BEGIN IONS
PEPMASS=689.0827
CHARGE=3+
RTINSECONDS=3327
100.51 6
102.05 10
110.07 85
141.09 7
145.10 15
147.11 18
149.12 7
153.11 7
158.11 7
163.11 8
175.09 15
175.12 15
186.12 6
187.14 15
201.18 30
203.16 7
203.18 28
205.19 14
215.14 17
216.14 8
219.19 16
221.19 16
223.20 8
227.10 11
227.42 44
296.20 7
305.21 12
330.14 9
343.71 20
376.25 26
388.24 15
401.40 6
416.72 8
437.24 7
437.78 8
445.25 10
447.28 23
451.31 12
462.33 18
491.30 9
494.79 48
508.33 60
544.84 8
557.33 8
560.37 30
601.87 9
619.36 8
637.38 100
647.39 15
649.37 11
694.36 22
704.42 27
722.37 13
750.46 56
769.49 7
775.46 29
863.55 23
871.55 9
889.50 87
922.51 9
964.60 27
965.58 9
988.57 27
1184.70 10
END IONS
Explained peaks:
| m/z | ion |
|---|---|
| 451.31 | y1 |
| 637.38 | y2 |
| 750.46 | y3 |
| 863.55 | y4 |
| 964.60 | y5 |
| 376.25 | b1 |
| 447.28 | b2 |
| 560.37 | b3 |
| 647.39 | b4 |
| 704.42 | b5 |
| 775.46 | b6 |
| 889.50 | b7 |
| 988.57 | b8 |
| 619.36 | y2-H2O |
| 1184.70 | b10-H2O |
| 330.14 | internal-SGAN |
| 305.21 | tag ion |
Suggested sequence: (itraq8)-AALSGANVLTLIE(cam)K(itraq8) [fair, 75%]; or other [speculative, 25%]
Observed mass: 2064.226 Da

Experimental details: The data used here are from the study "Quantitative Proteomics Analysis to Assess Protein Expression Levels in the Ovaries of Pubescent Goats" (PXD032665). The sample was obtained from Capra hircus. The sample: strain: Anhui white goat; material: ovary; itraq mix: prepubertal and pubertal ovaries. Digestion was done with trypsin. Mass spectrometer used: Q Exactive HF.